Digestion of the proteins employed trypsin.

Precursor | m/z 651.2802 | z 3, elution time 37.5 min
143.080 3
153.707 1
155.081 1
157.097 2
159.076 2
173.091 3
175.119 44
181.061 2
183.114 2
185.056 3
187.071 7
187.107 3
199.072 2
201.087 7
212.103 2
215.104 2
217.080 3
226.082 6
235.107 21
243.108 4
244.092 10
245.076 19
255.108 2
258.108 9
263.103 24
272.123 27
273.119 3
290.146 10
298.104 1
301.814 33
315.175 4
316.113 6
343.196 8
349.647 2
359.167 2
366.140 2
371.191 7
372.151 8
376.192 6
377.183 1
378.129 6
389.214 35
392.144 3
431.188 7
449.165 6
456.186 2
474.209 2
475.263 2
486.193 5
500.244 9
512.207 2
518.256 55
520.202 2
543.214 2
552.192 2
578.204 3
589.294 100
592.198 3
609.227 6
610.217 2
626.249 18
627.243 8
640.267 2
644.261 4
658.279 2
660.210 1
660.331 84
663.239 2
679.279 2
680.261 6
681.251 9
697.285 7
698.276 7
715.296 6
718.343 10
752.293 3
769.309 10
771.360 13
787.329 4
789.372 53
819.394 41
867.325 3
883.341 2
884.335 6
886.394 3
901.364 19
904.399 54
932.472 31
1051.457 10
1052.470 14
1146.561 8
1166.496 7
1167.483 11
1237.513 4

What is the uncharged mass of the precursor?
1950.819 Da [(m/z − 1.00728) × 3].

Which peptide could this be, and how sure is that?
NEQNGTAADFDEAAEVDR
Reliability: 99%
Other possibilities: none

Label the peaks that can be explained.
{"internal AA": 143.080, "internal TA-H2O": 155.081, "internal GT": 159.076, "internal TA": 173.091, "y1": 175.119, "internal AD": 187.071, "internal VD-CO": 187.107, "internal EA": 201.087, "internal VD": 215.104, "internal DE-CO": 217.080, "b2-H2O": 226.082, "internal DF-CO": 235.107, "internal QN": 243.108, "b2": 244.092, "internal DE": 245.076, "internal EQ": 258.108, "internal DF": 263.103, "y2-NH3": 273.119, "y2": 290.146, "internal DEA-H2O": 298.104, "internal DEA": 316.113, "b3": 372.151, "internal DFD": 378.129, "y3": 389.214, "internal FDE": 392.144, "internal ADFD": 449.165, "b4": 486.193, "y4-H2O": 500.244, "y4": 518.256, "b5": 543.214, "y5": 589.294, "b6-H2O": 626.249, "b6-NH3": 627.243, "b6": 644.261, "y6": 660.331, "b7-H2O": 697.285, "b7-NH3": 698.276, "b7": 715.296, "b8-NH3": 769.309, "y7-H2O": 771.360, "y7": 789.372, "b9-NH3": 884.335, "y8-H2O": 886.394, "b9": 901.364, "y8": 904.399, "y9": 1051.457, "y10": 1166.496}
Apparently also in the isolation window: GVDVITNEVSNR [z=2] - b2 157.097, b3 272.123, b4 371.191, y3 376.192, y4 475.263, y6 718.343, y7 819.394, y8 932.472